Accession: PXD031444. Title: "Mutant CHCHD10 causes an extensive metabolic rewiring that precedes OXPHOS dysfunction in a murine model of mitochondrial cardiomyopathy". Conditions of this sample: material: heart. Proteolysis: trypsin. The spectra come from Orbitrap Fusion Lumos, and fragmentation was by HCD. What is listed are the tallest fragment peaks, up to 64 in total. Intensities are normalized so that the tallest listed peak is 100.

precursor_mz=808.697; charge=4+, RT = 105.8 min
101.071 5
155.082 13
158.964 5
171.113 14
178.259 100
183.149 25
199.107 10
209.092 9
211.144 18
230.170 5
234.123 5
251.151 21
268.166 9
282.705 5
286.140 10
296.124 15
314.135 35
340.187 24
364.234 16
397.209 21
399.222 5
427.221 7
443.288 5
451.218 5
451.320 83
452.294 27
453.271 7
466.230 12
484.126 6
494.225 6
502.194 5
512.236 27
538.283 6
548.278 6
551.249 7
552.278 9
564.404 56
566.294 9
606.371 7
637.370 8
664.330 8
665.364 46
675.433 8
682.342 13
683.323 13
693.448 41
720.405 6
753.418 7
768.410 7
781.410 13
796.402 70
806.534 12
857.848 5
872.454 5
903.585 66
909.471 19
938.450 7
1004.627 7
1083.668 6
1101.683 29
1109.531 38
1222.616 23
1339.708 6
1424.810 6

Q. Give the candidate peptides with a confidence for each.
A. IHISDVMPTDLPGLEDLGVQPTPLELK[+304.2071]
Confidence: 99%
Competing matches: none found

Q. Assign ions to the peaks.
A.
101.07: immonium Q
155.08: int(PG)
171.11: int(GL)
183.15: int(LP-CO)
199.11: int(PT)
211.14: int(LP)
251.15: b2
268.17: int(LPG)
282.71: y2 2+
286.14: int(DLG)
296.12: int(PTD-H2O)
314.14: int(PTD)
340.19: int(PLE)
364.23: b3
397.21: int(PGLE)
427.22: int(PTDL)
443.29: y5-H2O 2+
451.32: y1
452.29: y5 2+
453.27: int(PLEL)
512.24: int(PGLED)
548.28: b5-H2O
564.40: y2
566.29: b5
606.37: y8-H2O 2+
637.37: a6
665.36: b6
675.43: y3-H2O
693.45: y3
768.41: a7
796.40: b7
806.53: y4
903.59: y5
1004.63: y6
1083.67: y7-H2O
1101.68: y7
1109.53: b10
1222.62: b11

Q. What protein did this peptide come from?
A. NADH dehydrogenase [ubiquinone] 1 alpha subcomplex subunit 9, mitochondrial (Ndufa9, Q9DC69), residues 322 to 348.